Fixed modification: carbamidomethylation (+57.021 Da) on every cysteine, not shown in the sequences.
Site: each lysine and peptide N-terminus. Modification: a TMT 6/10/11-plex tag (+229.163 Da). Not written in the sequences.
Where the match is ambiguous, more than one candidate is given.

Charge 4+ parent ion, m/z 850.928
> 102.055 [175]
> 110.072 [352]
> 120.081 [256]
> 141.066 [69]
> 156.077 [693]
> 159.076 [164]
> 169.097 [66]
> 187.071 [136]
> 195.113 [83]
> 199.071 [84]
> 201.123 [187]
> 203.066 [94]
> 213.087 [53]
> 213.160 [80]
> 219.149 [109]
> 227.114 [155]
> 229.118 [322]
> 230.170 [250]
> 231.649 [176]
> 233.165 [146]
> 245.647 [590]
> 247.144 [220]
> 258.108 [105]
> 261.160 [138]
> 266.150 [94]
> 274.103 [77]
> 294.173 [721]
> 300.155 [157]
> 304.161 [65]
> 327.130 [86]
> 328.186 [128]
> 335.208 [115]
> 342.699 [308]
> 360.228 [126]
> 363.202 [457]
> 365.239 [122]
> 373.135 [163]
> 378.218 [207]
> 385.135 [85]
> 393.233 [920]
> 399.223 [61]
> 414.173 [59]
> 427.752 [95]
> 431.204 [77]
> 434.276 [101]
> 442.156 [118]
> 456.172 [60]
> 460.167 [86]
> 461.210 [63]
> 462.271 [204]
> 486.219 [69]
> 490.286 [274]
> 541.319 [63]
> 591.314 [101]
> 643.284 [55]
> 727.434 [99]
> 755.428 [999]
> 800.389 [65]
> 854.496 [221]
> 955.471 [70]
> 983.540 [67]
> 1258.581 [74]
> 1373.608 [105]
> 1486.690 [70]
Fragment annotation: 102.055 -> imm E, 110.072 -> imm H, 120.081 -> imm F, 156.077 -> y1, 159.076 -> int(DA-CO), 169.097 -> int(PA), 187.071 -> int(DA), 195.113 -> int(PP), 201.123 -> int(VE-CO), 203.066 -> int(SD), 213.087 -> int(PD), 213.160 -> int(IV), 219.149 -> int(VF-CO), 227.114 -> y2, 229.118 -> int(VE), 230.170 -> tag ion, 233.165 -> int(FL-CO), 247.144 -> int(VF), 258.108 -> int(DAA), 261.160 -> int(FL), 266.150 -> int(PPA), 274.103 -> int(SDA), 300.155 -> y8^3, 328.186 -> int(DIV), 360.228 -> int(IVF), 363.202 -> int(PPPA), 365.239 -> a1, 373.135 -> int(DAAD), 393.233 -> b1, 399.223 -> int(ADIV), 431.204 -> y4, 462.271 -> int(PPPAV), 490.286 -> b2, 591.314 -> int(PPPAVE), 643.284 -> y6, 727.434 -> a5, 755.428 -> b5, 800.389 -> y15^2, 854.496 -> b6, 955.471 -> y9, 983.540 -> b7, 1258.581 -> y12, 1373.608 -> y13, 1486.690 -> y14
Peptide matches:
1. YPPPAVESDAADIVFLIDSSEGVRPDGFAH, probability 99%
PTMs: only the fixed ones
Elemental formula: C151[13C]4H231N36[15N]O49
Matched intensity: 73%
Backbone bonds with an ion: 15 of 29
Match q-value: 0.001
Protein: Collagen alpha-3(VI) chain (COL6A3, P12111)
Location: 1425-1454
Protein's organism: Homo sapiens
Specificity: one end was not made by the enzyme

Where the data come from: This sample is of Homo sapiens origin. Digest: trypsin. Instrument and fragmentation method: Q Exactive, HCD.